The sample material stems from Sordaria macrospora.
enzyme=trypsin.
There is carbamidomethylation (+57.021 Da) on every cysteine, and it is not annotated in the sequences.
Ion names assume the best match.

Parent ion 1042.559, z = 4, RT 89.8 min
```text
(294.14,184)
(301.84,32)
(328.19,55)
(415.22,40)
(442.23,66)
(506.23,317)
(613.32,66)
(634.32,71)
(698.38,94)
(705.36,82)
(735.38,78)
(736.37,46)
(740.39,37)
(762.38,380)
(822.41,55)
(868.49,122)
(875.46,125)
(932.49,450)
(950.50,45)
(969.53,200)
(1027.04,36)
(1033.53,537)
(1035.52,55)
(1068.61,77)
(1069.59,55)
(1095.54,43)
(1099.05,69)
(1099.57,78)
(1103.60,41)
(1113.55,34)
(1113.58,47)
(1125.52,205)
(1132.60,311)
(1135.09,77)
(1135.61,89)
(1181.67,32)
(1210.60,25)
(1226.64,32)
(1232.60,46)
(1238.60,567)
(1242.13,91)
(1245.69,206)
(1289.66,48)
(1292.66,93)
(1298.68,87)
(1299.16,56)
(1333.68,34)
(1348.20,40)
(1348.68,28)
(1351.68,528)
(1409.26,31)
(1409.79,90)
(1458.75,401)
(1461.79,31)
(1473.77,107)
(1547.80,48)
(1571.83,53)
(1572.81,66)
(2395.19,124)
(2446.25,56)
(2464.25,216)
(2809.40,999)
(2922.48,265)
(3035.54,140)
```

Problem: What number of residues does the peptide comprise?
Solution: Peptide length = 40 residues.

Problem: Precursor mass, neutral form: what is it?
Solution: Take the m/z, subtract 1.00728, multiply what remains by 4, and you get 4166.207 Da.

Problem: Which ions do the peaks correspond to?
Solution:
ion	m/z
y4	506.23
y5 +K	634.32
y6 +A	705.36
y7 +G	762.38
y8 +I	875.46
y9 +G	932.49
y10 +T	1033.53
y11 +V	1132.60
y12 +I	1245.69
y14 +DI	1473.77
y22++	1135.09
b7	735.38
b8 +S	822.41
b11 +TSD	1125.52
b12 +I	1238.60
b13 +I	1351.68
b15 +PV	1547.80
b21++	1099.05
b23 +PT	2395.19
b27	2809.40
b28 +I	2922.48
b28++	1461.79
y4-CH4SO	442.23
y7-CH4SO	698.38
y9-CH4SO	868.49
y10-CH4SO	969.53
y14-CH4SO	1409.79
b13-H2O	1333.68
b24-H2O	2464.25
b24-H2O++	1232.60
b25-NH3++	1289.66
a12	1210.60
internal LVD	328.19
internal SLVD	415.22
internal PTSLVD	613.32

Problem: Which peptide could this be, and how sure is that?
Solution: IIEGNAHSTSDIIPVLTHPSNPTSLVDIIVTGIGAKPDM[Oxidation]K [almost certain]

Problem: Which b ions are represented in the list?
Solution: b7, b8, b11, b12, b13, b15, b21, b23, b27 and b28.

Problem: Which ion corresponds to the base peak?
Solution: m/z 2809.40 represents b27, namely the first 27 residues (IIEGNAHSTSDIIPVLTHPSNPTSLVD), charge 1+.

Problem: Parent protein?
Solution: NAD(P)-binding domain-containing protein (SMACR_02066, A0A8S8ZVB2), residues 65 to 104.